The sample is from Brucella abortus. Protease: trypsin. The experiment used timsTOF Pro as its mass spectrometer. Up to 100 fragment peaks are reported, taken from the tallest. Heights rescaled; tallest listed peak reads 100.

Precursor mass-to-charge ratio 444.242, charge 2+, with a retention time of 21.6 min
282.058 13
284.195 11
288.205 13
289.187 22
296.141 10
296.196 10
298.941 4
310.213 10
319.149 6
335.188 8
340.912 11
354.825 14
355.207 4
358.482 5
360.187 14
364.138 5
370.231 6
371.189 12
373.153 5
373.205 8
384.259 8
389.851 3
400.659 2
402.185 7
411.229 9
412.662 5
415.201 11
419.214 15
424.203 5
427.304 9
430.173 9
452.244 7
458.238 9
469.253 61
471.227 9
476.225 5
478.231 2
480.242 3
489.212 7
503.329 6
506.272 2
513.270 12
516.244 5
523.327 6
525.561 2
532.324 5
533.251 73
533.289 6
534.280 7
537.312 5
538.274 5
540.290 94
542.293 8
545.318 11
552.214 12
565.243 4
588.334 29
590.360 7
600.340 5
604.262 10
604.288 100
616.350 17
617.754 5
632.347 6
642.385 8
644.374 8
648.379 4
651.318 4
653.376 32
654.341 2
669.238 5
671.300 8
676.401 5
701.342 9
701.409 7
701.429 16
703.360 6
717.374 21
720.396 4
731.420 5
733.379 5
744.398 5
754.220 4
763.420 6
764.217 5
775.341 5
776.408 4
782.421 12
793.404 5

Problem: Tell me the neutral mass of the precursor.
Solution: 886.469 Da, where the mass equals 2 times (m/z − 1.00728).

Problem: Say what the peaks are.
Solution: 419.214 y(3), 476.225 y(4), 533.251 y(5), 604.288 y(6), 717.374 y(7), 284.195 b(3), 355.207 y(3)-CH4SO, 402.185 y(3)-NH3, 469.253 y(5)-CH4SO, 540.290 y(6)-CH4SO, 653.376 y(7)-CH4SO

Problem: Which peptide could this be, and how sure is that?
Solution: GIIAGGPM(ox)R
Reliability: secure

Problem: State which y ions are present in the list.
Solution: y3, y4, y5, y6 and y7.